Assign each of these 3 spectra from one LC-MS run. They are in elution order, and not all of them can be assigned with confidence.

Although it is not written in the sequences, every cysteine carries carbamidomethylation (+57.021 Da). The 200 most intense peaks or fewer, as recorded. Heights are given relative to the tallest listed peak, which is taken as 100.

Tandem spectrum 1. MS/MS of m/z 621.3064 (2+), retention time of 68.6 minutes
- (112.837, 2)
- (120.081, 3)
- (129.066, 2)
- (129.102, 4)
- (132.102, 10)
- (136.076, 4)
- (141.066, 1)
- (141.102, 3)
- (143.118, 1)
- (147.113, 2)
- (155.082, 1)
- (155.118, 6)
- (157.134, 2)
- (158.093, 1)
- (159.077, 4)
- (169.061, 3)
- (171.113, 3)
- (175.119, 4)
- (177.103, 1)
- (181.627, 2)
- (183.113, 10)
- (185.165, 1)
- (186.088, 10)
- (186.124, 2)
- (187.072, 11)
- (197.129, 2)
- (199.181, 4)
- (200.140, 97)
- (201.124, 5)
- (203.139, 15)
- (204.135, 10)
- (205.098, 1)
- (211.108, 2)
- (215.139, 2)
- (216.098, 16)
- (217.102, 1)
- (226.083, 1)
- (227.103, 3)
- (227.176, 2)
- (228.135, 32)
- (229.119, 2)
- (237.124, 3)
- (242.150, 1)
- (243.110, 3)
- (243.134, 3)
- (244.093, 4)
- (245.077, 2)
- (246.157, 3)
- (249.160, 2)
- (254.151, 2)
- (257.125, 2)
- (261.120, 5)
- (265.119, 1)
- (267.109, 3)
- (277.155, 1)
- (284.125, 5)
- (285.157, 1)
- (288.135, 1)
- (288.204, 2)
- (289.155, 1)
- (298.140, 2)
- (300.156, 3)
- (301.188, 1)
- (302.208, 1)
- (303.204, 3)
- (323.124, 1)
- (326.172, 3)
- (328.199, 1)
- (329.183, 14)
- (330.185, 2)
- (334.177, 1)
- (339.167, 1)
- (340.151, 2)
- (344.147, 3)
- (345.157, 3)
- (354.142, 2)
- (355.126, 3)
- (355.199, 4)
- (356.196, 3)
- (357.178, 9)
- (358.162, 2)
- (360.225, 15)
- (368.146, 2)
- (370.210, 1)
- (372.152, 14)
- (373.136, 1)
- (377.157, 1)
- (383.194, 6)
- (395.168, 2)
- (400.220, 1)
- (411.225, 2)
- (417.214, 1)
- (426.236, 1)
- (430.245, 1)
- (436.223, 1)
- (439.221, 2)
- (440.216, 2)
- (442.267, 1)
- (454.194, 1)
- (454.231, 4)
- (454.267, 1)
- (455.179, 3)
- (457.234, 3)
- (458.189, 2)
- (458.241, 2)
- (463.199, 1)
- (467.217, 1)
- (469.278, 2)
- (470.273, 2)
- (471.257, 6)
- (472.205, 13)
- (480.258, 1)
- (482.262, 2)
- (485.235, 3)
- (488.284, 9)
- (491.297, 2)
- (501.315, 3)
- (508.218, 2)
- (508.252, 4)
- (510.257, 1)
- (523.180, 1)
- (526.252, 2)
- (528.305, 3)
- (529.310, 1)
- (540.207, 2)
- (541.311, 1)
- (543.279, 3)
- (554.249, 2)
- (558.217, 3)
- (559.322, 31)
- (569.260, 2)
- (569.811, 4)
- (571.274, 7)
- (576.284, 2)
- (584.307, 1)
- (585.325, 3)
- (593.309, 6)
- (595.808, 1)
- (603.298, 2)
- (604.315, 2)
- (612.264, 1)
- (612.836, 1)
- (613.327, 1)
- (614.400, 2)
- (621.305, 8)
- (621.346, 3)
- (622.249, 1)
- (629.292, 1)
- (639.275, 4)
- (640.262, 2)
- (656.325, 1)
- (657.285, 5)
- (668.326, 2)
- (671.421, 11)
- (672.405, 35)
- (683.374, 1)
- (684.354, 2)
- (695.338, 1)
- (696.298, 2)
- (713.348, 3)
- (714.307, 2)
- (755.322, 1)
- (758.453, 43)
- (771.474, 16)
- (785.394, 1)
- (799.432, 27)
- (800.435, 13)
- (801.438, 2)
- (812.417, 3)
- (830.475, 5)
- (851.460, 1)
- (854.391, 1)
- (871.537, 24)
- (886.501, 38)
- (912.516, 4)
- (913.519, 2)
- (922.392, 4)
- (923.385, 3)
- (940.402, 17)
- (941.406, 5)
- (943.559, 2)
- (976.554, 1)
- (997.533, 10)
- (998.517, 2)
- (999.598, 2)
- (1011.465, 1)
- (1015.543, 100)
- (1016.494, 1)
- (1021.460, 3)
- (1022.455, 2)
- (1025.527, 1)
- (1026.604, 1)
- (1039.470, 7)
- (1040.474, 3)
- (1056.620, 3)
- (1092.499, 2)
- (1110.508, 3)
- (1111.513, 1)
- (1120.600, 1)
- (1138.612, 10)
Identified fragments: 132.102 is y1, 158.093 is a2, 169.061 is b2-NH3, 186.088 is b2, 203.139 is y2, 226.083 is b3-NH3, 243.110 is b3, 302.208 is y3, 354.142 is b4-H2O, 355.126 is b4-NH3, 372.152 is b4, 528.305 is y5, 529.310 is y5 13C, 540.207 is b6-H2O, 558.217 is b6, 585.325 is y6, 621.305 is precursor²⁺, 629.292 is a7, 639.275 is b7-H2O, 640.262 is b7-NH3, 657.285 is b7, 696.298 is b8-H2O, 714.307 is b8, 922.392 is b10-H2O, 940.402 is b10, 941.406 is b10 13C, 1021.460 is b11-H2O, 1039.470 is b11, 1040.474 is b11 13C, 1092.499 is b12-H2O, 1110.508 is b12, 1111.513 is b12 13C
Call: GQGEGEVGPEVAL (90%)
Mods: none; Mass error: +3.8 ppm; Bonds covered: 9 of 12; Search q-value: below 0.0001
Further peaks fit a co-eluting peptide: NIEDVIAQGVGK (2+), giving 147.113 is y1, 204.135 is y2, 228.135 is b2, 303.204 is y3, 357.178 is b3, 360.225 is y4, 472.205 is b4, 488.284 is y5, 559.322 is y6, 571.274 is b5, 672.405 is y7, 684.354 is b6, 771.474 is y8, 886.501 is y9, 1015.543 is y10

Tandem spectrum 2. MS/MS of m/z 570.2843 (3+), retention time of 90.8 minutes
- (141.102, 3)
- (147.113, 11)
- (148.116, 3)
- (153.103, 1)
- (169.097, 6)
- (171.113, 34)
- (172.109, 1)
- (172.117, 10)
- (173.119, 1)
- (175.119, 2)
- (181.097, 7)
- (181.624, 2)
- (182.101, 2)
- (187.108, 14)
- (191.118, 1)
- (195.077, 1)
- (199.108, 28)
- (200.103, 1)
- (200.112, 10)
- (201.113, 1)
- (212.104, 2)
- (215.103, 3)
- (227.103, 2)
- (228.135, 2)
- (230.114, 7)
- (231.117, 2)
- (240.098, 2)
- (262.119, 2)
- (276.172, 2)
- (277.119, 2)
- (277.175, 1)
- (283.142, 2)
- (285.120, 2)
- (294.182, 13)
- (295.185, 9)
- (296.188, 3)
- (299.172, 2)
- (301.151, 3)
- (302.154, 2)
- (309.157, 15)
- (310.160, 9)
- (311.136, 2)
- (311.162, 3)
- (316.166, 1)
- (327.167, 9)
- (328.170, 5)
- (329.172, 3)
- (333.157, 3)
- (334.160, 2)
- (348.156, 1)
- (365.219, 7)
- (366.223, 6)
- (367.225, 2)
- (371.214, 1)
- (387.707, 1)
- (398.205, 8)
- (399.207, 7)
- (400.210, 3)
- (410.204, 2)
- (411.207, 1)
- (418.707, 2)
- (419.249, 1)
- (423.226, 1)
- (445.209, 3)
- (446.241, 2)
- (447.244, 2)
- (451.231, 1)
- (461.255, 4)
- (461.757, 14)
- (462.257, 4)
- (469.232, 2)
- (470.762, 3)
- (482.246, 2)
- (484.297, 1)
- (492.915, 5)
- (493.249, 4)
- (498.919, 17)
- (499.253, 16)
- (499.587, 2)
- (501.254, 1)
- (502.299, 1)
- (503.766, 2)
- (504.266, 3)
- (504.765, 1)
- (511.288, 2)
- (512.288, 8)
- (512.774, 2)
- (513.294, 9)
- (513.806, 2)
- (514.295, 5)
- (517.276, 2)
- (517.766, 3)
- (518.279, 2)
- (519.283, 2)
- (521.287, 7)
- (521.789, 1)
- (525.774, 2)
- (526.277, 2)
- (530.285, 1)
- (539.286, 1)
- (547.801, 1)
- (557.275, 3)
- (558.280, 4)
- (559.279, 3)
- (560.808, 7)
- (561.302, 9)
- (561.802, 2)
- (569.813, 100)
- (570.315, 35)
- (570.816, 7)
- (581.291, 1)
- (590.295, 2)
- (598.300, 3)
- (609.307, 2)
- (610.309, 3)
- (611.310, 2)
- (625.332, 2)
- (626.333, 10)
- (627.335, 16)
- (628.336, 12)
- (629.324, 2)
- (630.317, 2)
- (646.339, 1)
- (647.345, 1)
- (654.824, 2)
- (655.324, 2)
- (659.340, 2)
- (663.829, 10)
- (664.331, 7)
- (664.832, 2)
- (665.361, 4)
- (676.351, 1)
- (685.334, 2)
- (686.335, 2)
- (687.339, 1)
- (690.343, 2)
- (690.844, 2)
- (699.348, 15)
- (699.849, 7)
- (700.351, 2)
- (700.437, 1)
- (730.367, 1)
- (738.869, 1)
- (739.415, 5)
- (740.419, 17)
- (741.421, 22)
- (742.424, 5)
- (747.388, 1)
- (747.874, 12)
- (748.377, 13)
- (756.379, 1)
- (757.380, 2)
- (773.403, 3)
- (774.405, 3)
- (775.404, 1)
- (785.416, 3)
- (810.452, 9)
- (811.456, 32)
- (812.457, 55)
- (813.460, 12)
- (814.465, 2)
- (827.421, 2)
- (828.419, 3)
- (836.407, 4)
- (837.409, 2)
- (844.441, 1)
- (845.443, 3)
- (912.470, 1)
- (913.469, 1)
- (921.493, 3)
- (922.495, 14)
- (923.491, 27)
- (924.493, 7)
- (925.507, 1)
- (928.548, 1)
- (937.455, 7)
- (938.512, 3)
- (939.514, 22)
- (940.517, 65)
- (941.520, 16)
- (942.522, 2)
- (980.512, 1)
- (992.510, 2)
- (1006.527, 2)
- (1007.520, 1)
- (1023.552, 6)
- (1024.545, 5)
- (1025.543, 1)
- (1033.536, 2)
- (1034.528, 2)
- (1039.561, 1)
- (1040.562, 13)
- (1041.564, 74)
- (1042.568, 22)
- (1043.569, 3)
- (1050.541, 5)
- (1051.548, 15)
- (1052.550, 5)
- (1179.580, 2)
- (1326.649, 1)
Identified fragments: 175.119 is y1, 187.108 is a2, 215.103 is b2, 418.707 is y6²⁺, 451.231 is y3, 469.232 is y7²⁺, 498.919 is y12³⁺, 499.253 is y12³⁺ 13C, 499.587 is y12³⁺ 13C2, 525.774 is y8²⁺, 526.277 is y8²⁺ 13C, 581.291 is y9-H2O²⁺, 590.295 is y9²⁺, 598.300 is y4, 654.824 is y10-H2O²⁺, 655.324 is y10-H2O²⁺ 13C, 663.829 is y10²⁺, 664.331 is y10²⁺ 13C, 664.832 is y10²⁺ 13C2, 690.343 is y11-H2O²⁺, 690.844 is y11-H2O²⁺ 13C, 699.348 is y5, 700.351 is y5 13C, 738.869 is y12-H2O²⁺, 747.874 is y12²⁺, 748.377 is y12²⁺ 13C, 836.407 is y6, 837.409 is y6 13C, 937.455 is y7, 1050.541 is y8, 1179.580 is y9, 1326.649 is y10
Call: DVPAFEITHTFFER (90%)
Mods: none; Mass error: +3.2 ppm; Bonds covered: 10 of 13; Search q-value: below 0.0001

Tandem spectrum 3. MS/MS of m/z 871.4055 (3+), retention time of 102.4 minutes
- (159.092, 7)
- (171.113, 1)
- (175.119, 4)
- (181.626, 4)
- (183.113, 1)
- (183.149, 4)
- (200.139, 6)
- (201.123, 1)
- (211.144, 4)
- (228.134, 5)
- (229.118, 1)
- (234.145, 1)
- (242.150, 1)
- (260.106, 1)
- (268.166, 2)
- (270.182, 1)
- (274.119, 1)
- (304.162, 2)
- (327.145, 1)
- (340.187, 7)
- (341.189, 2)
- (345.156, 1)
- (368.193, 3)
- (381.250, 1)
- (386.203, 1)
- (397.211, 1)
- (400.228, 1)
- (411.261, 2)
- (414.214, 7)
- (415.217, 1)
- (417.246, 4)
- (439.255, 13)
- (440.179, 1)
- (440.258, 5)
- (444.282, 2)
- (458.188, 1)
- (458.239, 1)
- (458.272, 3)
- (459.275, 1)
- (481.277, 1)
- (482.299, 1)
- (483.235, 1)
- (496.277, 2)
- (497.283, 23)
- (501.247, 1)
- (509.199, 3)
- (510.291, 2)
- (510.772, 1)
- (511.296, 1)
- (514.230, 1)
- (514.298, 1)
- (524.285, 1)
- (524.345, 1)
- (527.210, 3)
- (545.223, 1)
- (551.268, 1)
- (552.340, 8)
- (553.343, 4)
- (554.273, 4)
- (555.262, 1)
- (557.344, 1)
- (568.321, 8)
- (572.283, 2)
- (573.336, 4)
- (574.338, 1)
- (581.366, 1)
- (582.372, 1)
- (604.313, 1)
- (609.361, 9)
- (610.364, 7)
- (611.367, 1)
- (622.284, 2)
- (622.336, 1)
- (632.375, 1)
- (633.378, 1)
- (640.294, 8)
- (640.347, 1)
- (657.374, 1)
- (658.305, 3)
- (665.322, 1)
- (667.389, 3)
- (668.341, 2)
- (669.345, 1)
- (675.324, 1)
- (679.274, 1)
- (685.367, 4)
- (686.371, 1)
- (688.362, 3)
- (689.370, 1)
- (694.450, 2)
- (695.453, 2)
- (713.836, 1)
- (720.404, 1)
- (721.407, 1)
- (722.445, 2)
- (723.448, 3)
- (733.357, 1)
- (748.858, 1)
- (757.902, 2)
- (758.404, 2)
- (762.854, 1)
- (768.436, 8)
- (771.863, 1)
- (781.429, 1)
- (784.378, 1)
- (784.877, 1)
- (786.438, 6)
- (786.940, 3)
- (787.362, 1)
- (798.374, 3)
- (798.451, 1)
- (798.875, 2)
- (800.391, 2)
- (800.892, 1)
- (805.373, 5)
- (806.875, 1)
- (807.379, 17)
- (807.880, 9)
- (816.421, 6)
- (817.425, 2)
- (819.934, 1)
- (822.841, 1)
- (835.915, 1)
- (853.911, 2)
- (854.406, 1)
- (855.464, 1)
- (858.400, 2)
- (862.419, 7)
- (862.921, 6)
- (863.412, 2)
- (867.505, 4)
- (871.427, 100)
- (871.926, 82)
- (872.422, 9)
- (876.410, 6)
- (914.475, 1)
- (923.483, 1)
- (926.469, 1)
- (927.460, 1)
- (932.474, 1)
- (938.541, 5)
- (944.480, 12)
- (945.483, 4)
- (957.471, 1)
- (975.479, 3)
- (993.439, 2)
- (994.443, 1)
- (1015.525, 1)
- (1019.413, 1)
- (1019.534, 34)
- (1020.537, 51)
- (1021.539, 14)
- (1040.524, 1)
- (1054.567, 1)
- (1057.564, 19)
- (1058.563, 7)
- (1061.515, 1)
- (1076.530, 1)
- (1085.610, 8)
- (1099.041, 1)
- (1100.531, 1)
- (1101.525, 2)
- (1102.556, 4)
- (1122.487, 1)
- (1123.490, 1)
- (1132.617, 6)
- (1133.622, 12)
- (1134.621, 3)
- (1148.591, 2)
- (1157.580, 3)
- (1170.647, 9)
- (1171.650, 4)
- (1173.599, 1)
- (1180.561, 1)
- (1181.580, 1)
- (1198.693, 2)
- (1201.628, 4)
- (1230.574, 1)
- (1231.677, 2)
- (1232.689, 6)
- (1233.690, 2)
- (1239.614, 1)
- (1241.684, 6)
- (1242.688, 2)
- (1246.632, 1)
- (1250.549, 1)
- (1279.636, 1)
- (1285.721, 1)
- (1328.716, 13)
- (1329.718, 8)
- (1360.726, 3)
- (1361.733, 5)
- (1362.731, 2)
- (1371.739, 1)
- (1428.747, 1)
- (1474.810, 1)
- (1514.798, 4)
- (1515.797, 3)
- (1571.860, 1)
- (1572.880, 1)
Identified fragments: 234.145 is y2, 242.150 is b2, 444.282 is y4, 604.313 is y5, 733.357 is y6, 914.475 is b8-H2O, 932.474 is b8, 993.439 is y8, 994.443 is y8 13C, 1061.515 is b9, 1122.487 is y9, 1123.490 is y9 13C, 1250.549 is y10
Call: LQLLDGEYEVAMQEMEECPISK (60%) / something else (40%)
Further peaks fit a co-eluting peptide: NLWSAILQQDGVLER (2+), giving 175.119 is y1, 228.134 is b2, 304.162 is y2, 414.214 is b3, 417.246 is y3, 501.247 is b4, 572.283 is b5, 573.336 is y5, 685.367 is b6, 688.362 is y6, 798.451 is b7, 816.421 is y7, 944.480 is y8, 1054.567 is b9, 1057.564 is y9, 1170.647 is y10, 1241.684 is y11, 1328.716 is y12, 1514.798 is y13

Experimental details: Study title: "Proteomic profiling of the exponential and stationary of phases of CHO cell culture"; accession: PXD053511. Organism(s): Cricetulus griseus. Cells treated briefly with cycloheximide, pelleted, RIPA lysis with sonication, semi-automated SP3 tryptic digestion; nano-LC C18 (50 cm PepMap) 140 min gradient, Orbitrap Eclipse positive-mode DDA with HCD, Orbitrap MS2. Experimental condition: strain: CHO-K1GS (non-antibody producing); material: cell pellet; medium: CD FortiCHO with 4 mM L-glutamine; treatment: cycloheximide before harvest; dose: 100 µg/ml for 5 min; time: 96 h (exponential phase). Digestion of the proteins employed trypsin. Which instrument and fragmentation? Orbitrap Eclipse and HCD.